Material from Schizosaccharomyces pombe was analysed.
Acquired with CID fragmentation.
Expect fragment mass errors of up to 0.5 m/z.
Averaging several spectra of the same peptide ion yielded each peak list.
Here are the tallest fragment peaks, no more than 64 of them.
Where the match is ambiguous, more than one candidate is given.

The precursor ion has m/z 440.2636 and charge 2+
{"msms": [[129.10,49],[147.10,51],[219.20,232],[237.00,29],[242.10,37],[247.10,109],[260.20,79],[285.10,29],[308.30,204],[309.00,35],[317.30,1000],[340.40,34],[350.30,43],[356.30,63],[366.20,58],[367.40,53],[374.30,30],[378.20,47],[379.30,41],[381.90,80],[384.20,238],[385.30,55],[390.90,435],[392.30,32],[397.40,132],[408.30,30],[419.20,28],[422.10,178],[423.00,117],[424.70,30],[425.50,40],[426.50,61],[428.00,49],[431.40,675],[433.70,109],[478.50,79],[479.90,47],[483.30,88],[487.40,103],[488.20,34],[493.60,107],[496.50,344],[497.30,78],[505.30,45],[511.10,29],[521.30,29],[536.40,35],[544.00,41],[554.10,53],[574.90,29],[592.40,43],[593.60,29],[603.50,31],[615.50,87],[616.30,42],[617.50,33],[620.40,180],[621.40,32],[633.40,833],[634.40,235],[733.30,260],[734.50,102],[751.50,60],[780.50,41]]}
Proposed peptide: VFHVHLK (firm, 99%)
Modifications: none; Formula: C43H66N12O8; Theoretical neutral mass: 878.5127 Da; Cleavages seen: 6 of 6; Stretches of unproven order: none
Explained peaks: 129.10 y(1)-H2O, 147.10 y(1), 219.20 a(2), 247.10 b(2), 260.20 y(2), 317.30 y(5)²⁺, 356.30 a(3), 366.20 b(3)-H2O, 384.20 b(3), 385.30 b(3) 13C, 390.90 y(6)²⁺, 397.40 y(3), 431.40 prec-H2O²⁺, 483.30 b(4), 496.50 y(4), 620.40 b(5), 621.40 b(5) 13C, 633.40 y(5), 634.40 y(5) 13C, 733.30 b(6), 780.50 y(6)